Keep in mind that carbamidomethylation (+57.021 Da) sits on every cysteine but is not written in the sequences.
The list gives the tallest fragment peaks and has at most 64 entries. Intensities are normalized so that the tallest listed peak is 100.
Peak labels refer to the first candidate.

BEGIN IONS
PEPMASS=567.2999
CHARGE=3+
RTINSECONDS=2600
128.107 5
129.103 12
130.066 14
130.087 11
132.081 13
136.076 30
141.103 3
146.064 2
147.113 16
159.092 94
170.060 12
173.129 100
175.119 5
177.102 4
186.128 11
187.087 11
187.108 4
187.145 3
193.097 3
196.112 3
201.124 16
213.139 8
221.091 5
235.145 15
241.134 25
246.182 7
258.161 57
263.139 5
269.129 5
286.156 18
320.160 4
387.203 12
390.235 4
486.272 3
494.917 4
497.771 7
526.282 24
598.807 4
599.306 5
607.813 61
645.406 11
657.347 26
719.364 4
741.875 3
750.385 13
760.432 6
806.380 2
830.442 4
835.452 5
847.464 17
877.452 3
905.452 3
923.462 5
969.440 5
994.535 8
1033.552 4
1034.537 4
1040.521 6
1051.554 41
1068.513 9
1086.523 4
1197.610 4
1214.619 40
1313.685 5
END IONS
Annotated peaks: y1 +K (147.113); y2 +V (246.182); y4 +GS (390.235); y6 +RV (645.406); y7 +D (760.432); y8 +S (847.464); y9 +F (994.535); y9++ (497.771); y10 +G (1051.554); y10++ (526.282); y11 +Y (1214.619); y11++ (607.813); y12 +V (1313.685); y12++ (657.347); y13++ +W (750.385); b2 +SL (201.124); b3 +W (387.203); b4 +V (486.272); y1-H2O (129.103); y1-NH3 (130.087); y4-NH3++ (187.108); y8-NH3 (830.442); y10-H2O (1033.552); y10-NH3 (1034.537); y11-H2O++ (598.807); y13-NH3++ (741.875); a2 (173.129); int YG-CO (193.097); int YG (221.091); int VY-CO (235.145); int WV-CO (258.161); int VY (263.139); int WV (286.156); int VYG (320.160); Imm-Y (136.076); Imm-W (159.092); y11-H2O++ M+1 (599.306)
Peptide call: SLWVYGFSDRVGSVK
Posterior probability: 99%
Not ruled out: -
Mods: none
Intensity explained: 80%
Backbone bonds with an ion: 11 of 14
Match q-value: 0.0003
Stretches of unproven order: S1-L2, R10-V11, G12-S13

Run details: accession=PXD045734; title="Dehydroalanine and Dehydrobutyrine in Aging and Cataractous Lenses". The specimen is from Homo sapiens. Sample details: material: lens fiber cells; extract: urea-insoluble fraction; lens region: inner nucleus. The proteins were cleaved with trypsin. For these measurements the instrument was Q Exactive and fragmentation was done by HCD.